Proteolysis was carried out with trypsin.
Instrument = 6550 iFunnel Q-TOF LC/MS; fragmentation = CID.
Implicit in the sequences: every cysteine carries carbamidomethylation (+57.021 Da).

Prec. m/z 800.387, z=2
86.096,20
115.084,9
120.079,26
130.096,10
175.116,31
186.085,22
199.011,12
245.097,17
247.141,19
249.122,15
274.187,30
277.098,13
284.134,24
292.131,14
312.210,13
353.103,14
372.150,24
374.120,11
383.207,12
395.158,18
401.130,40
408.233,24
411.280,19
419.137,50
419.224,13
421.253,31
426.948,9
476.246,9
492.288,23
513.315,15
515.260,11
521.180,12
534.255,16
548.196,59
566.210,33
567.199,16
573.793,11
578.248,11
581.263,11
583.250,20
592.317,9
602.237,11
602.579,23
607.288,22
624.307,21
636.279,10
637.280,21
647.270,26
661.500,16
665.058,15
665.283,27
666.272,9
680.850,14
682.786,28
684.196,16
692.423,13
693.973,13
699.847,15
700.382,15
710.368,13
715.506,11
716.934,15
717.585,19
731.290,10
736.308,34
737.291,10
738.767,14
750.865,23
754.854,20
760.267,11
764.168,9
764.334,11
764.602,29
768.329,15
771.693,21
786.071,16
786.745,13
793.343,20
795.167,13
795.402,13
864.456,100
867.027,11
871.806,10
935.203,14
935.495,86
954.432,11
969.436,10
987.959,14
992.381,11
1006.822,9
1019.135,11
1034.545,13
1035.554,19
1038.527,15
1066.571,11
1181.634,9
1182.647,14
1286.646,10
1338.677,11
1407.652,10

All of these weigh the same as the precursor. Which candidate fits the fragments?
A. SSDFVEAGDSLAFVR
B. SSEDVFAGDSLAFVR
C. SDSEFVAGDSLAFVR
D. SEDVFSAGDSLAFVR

Result: C, SDSEFVAGDSLAFVR. Count of matched b and y ions: 10 for A, 12 for B, 14 for C and 11 for D.

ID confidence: 99%
Peaks accounted for:
86.096: L/I immonium
120.079: F immonium
175.116: y1
274.187: y2
401.130: b4-18
419.137: b4
421.253: y3
492.288: y4
548.196: b5-18
566.210: b5
637.280: a6
647.270: b6-18
665.283: b6
692.423: y6
736.308: b7
793.343: b8
864.456: y8
935.495: y9
1034.545: y10
1181.634: y11
1407.652: b14-18